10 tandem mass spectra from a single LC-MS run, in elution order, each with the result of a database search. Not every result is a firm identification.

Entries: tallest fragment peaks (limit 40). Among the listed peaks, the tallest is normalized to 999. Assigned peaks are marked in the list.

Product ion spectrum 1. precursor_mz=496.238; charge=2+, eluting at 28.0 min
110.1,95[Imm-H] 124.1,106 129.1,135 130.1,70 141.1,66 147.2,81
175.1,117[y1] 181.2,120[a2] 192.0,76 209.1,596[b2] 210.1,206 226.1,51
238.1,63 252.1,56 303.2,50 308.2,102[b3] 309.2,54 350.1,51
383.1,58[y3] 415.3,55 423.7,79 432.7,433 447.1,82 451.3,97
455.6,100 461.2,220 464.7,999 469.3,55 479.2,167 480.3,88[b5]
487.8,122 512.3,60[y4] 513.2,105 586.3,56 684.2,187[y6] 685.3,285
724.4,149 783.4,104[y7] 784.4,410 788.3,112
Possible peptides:
- AHVGDEAHR 98%

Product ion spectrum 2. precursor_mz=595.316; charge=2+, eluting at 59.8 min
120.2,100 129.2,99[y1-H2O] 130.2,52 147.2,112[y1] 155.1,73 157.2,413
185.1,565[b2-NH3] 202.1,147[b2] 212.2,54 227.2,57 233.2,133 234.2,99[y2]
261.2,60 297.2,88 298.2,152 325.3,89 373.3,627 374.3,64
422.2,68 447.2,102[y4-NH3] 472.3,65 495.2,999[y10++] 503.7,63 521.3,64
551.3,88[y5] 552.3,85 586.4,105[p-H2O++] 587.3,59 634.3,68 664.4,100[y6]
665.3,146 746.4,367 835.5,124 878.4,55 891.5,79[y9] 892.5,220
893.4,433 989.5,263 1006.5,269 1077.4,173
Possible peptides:
- SNPGGIISMVSK 99%

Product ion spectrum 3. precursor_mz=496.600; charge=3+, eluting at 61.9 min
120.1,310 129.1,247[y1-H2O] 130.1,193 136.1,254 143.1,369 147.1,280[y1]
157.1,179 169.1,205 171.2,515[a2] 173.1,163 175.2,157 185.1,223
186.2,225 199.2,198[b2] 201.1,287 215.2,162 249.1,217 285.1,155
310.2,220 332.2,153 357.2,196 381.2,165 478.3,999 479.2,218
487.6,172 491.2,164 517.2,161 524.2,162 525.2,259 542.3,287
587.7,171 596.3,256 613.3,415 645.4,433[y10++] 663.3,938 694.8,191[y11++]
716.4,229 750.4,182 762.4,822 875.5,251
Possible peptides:
- VVDIQVWRDETK 90%

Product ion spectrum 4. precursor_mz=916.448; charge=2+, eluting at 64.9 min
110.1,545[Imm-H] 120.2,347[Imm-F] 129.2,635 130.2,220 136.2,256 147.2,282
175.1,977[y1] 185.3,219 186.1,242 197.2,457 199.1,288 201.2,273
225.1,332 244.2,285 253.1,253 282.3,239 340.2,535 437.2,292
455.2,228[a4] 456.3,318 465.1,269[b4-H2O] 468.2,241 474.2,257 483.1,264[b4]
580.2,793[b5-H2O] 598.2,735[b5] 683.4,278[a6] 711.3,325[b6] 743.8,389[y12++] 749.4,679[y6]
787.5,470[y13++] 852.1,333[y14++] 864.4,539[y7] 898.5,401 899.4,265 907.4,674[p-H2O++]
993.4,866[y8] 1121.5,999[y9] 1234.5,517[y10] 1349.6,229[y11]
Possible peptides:
- EESHDIKEDFSNLIR 99%

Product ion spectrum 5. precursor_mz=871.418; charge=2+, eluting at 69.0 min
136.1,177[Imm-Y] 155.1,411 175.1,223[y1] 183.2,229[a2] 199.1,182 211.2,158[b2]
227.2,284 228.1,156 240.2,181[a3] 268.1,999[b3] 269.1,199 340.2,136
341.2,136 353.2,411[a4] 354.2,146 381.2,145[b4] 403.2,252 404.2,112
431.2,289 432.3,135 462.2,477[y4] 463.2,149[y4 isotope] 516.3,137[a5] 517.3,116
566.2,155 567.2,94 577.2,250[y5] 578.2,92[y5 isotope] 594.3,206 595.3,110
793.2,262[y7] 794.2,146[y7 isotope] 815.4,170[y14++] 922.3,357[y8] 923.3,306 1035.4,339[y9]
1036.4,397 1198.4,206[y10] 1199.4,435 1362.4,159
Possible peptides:
- LPGLYYIETDDTGER 99%

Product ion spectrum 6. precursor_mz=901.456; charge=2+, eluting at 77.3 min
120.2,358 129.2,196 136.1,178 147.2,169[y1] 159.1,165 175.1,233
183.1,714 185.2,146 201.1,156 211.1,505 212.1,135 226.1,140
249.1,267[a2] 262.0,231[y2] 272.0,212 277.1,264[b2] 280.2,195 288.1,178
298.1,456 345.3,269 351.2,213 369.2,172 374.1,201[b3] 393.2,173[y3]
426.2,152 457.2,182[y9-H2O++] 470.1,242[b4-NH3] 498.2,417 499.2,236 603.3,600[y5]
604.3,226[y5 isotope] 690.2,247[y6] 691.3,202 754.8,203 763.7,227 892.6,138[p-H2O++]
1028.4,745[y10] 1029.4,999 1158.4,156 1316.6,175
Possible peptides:
- FEPLSAEPGALSPLMDK 99%

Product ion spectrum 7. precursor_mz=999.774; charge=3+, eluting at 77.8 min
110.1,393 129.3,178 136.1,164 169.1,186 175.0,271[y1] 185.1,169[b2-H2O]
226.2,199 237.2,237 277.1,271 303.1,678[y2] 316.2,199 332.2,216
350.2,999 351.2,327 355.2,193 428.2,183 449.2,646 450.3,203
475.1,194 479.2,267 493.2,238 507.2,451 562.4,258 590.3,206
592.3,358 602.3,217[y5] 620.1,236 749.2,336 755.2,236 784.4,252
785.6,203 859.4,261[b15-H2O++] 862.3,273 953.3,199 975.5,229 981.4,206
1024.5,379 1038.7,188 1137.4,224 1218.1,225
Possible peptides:
- DSGQNELIDEDTRDM(+15.99)LEGVM(+15.99)DIADQR 60%

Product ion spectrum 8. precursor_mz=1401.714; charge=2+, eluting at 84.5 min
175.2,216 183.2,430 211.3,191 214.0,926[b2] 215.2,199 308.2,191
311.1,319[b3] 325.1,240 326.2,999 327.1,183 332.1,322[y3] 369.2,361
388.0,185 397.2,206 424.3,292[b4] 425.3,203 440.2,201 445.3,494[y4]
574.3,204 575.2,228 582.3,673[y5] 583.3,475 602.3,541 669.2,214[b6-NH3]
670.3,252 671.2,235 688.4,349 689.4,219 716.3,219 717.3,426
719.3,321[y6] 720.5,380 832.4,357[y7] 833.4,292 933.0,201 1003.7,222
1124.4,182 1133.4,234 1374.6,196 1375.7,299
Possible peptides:
- VNPIDFENSEGNLGLSNAVLHHLANK 90%

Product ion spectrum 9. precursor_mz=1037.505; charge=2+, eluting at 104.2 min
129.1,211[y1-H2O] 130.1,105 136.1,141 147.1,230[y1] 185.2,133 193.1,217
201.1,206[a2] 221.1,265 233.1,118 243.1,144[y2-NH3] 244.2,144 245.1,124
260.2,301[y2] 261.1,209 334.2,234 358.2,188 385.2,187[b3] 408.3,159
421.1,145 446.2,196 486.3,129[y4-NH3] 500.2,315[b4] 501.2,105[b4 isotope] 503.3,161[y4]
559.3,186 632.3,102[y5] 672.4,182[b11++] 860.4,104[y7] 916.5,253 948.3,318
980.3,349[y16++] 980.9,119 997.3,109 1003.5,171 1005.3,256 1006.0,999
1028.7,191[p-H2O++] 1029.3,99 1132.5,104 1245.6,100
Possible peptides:
- DIRDPM(+15.99)ELLDEVENELK 99%

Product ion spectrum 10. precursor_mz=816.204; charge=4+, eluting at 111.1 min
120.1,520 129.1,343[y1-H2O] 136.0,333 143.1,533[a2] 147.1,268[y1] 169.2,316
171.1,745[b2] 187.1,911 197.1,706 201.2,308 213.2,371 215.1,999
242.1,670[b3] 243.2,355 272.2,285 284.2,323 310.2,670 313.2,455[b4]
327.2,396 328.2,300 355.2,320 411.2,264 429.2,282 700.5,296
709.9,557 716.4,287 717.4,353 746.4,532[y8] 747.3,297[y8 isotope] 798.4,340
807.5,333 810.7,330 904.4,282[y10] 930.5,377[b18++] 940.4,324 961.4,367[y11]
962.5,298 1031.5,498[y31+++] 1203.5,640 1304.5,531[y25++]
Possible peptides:
- VAAALGATLLLEHC(+57.02)KPDVIINTGSAGGLASTLK 90%

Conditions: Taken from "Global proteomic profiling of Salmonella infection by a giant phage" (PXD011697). The sample was sourced from Salmonella phage SPN3US. Recorded for this sample: material: cells; medium: M9CA medium with glucose. Proteins were subjected to digestion with trypsin. Data acquired on Orbitrap Fusion Lumos. Expect fragment mass errors of up to 0.5 m/z.